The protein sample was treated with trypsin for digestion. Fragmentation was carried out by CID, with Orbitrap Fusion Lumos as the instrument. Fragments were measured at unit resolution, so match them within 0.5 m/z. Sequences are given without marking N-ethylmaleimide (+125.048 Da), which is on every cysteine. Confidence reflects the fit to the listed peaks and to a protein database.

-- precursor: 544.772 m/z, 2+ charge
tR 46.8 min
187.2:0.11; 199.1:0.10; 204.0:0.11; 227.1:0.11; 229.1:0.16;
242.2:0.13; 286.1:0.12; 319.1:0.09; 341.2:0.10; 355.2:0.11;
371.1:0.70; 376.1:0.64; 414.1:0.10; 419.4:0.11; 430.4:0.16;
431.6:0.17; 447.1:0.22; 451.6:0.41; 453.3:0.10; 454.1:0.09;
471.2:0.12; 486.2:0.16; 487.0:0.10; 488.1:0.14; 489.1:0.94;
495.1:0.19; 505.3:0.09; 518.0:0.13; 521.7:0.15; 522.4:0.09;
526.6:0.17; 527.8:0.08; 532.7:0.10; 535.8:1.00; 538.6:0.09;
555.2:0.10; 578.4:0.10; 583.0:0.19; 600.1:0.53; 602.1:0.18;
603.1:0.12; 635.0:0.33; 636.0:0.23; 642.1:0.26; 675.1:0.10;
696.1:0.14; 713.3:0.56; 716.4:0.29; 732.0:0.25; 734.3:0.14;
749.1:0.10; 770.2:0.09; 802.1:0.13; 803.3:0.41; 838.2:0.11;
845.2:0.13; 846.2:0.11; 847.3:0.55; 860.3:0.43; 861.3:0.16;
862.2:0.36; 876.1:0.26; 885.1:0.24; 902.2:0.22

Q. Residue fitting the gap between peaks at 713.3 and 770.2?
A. Gap 56.9: glycine (G), residue mass 57.0.

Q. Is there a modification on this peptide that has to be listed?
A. No, nothing to report.

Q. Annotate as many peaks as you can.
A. 535.8: parent-H2O^2+; 489.1: y5; 376.1: y4; 713.3: b6; 600.1: b5; 451.6: y8^2+; 716.4: y7; 902.2: y8; 583.0: b5-NH3; 602.1: y6; 696.1: b6-NH3; 204.0: y2; 319.1: y3; 770.2: b7

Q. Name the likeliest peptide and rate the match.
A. ADWNIIGDGK (prob. 99%)

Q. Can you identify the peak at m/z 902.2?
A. The ion observed at m/z 902.2 is y8. It represents the last 8 residues (WNIIGDGK), charge 1+.